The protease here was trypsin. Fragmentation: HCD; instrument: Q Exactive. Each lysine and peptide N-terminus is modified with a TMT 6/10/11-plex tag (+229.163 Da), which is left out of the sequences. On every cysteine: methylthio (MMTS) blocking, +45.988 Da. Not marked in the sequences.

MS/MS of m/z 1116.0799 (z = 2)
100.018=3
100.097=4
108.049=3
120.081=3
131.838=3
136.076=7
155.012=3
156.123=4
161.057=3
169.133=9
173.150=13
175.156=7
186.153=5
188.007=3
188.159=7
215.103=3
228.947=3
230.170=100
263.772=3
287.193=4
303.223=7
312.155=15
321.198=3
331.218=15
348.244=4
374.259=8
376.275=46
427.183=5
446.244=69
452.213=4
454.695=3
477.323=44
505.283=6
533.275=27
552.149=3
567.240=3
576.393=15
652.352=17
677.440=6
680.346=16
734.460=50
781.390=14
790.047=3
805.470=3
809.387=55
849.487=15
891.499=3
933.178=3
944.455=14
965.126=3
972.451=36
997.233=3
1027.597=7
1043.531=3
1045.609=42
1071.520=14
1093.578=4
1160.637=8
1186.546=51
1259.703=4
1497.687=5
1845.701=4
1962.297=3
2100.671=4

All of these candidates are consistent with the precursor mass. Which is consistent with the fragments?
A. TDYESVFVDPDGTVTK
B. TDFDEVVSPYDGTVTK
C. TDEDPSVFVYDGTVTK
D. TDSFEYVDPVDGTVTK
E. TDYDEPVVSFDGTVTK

D, i.e. TDSFEYVDPVDGTVTK.

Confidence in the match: very strong, 99%
Marked peaks: 376.275 [y1], 477.323 [y2], 576.393 [y3], 677.440 [y4], 734.460 [y5], 849.487 [y6], 1045.609 [y8], 1160.637 [y9], 1259.703 [y10], 331.218 [b1], 446.244 [b2], 533.275 [b3], 680.346 [b4], 809.387 [b5], 972.451 [b6], 1071.520 [b7], 1186.546 [b8], 1497.687 [b11], 1027.597 [y8-H2O], 303.223 [a1], 505.283 [a3], 652.352 [a4], 781.390 [a5], 944.455 [a6], 215.103 [int. VD], 312.155 [int. VDP], 427.183 [int. DPVD], 120.081 [imm(F)], 136.076 [imm(Y)], 230.170 [cleaved tag]